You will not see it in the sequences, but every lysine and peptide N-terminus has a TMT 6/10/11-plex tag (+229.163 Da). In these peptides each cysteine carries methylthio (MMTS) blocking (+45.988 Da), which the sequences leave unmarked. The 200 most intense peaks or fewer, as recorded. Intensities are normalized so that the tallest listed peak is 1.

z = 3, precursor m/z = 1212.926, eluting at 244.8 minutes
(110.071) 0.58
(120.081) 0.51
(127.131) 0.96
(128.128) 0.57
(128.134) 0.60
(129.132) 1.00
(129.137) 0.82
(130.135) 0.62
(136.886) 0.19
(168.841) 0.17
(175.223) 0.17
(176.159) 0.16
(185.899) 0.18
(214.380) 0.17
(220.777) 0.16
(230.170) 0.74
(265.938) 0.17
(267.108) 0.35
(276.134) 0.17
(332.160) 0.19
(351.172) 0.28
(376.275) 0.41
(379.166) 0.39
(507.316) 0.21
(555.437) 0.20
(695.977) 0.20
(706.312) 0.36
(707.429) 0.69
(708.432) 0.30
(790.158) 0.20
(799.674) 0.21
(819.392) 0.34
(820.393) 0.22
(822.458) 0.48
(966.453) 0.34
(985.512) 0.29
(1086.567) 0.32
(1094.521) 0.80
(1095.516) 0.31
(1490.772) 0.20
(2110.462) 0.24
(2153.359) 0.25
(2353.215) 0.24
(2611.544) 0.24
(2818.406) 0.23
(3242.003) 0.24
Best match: CPETLFQPSFIGMESAGIHETTYN[Deamidated]SIMK, probability 90%
Mods: deamidation on N24; Bonds covered: 11 of 27; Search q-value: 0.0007
Marked peaks: Imm-H (110.07) | Imm-F (120.08) | reporter (127.13) | reporter (128.13) | reporter (128.13) | reporter (129.13) | reporter (129.14) | reporter (130.14) | whole tag (230.17) | internal HE (267.11) | internal FQ (276.13) | internal PSF (332.16) | a1 (351.17) | y1 (376.28) | b1 (379.17) | y2 (507.32) | b4 (706.31) | y4 (707.43) | y4 isotope (708.43) | b5 (819.39) | b5 isotope (820.39) | y5 (822.46) | b6 (966.45) | y6 (985.51) | y7 (1086.57) | b7 (1094.52) | b7 isotope (1095.52)

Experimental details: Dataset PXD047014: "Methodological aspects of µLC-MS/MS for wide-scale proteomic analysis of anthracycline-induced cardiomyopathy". Organism(s): Oryctolagus cuniculus. The study tests whether microflow LC-MS/MS can replace nanoflow LC-MS/MS for deep TMT-based proteomics, applied to rabbit left ventricular myocardium from severe daunorubicin-induced cardiomyopathy. Three daunorubicin-treated and three saline control rabbits were TMT-labelled, pooled, and analysed after 1D or 2D (high-pH fractionation) separation. The sample: strain: New Zealand White; material: left ventricular myocardium; tmt channels: daunorubicin-treated and saline control, 3 animals each. Proteins were cut into peptides with trypsin. Spectra from Q Exactive, fragmentation method HCD.